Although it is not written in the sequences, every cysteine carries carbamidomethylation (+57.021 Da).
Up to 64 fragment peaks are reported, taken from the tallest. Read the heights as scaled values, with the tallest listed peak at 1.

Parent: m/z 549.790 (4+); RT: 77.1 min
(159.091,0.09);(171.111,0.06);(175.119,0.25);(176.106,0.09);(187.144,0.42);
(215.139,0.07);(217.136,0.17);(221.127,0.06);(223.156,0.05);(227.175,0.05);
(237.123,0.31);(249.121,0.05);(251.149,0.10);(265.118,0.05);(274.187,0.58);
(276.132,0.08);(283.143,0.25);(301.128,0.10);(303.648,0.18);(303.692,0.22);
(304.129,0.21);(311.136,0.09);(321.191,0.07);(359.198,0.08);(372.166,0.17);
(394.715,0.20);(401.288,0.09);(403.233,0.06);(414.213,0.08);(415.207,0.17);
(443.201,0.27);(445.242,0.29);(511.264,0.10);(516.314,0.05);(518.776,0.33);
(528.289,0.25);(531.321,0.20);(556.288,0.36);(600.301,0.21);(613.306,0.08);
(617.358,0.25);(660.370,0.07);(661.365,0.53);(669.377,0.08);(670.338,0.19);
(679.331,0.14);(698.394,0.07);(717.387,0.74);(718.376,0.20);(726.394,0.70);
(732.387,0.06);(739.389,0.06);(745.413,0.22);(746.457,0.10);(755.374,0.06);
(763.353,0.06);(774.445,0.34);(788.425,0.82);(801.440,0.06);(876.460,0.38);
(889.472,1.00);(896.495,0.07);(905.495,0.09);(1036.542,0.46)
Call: AAYHLLGLGTYFTAGEKEVR, very high, 99%
Cleavages seen: 16 of 19 | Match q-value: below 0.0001 | Source protein: Ribosome-binding ATPase YchF (ychF, A0AAX1K1Y5) | Residues: 280-299 | Taxon: Streptococcus mutans | Neutral mass: 2195.131 Da | Order taken from the database: A1-H4
Peaks accounted for:
m/z 171.111: internal-LG
m/z 175.119: y1+
m/z 221.127: internal-FT-CO
m/z 223.156: internal-HL-CO
m/z 227.175: internal-LL
m/z 237.123: internal-TY-CO
m/z 249.121: internal-FT
m/z 251.149: internal-HL
m/z 265.118: internal-TY
m/z 274.187: y2+
m/z 283.143: internal-YF-CO
m/z 301.128: internal-YH
m/z 311.136: internal-YF
m/z 359.198: y6++
m/z 372.166: internal-AYH
m/z 394.715: y7++
m/z 403.233: y3+
m/z 414.213: internal-YHL
m/z 415.207: a4+
m/z 443.201: b4+
m/z 445.242: y8++
m/z 518.776: y9++
m/z 528.289: a5+
m/z 531.321: y4+
m/z 556.288: b5+
m/z 600.301: y10++
m/z 660.370: y5+
m/z 669.377: b6+
m/z 670.338: y12-H2O++
m/z 679.331: y12++
m/z 698.394: a7+
m/z 717.387: y6+
m/z 726.394: b7+
m/z 755.374: y14-H2O++
m/z 788.425: y7+
m/z 889.472: y8+
m/z 896.495: b9+
m/z 1036.542: y9+
Likely co-fragmented peptide: RYVELIMQTDIIR (3+), giving y3+ 401.288, y4+ 516.314, y5+ 617.358, b5+ 661.365, b6+ 774.445, y7+ 876.460, b7+ 905.495

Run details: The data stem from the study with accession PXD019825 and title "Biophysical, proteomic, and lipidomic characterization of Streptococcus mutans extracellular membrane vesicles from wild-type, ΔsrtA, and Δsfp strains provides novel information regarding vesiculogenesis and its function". Material from Streptococcus mutans serotype C was analysed. The sample: material: cytoplasmic membrane; medium: Terleckyj defined medium; genotype: wild type. Digestion: trypsin. Instrument = Q Exactive HF.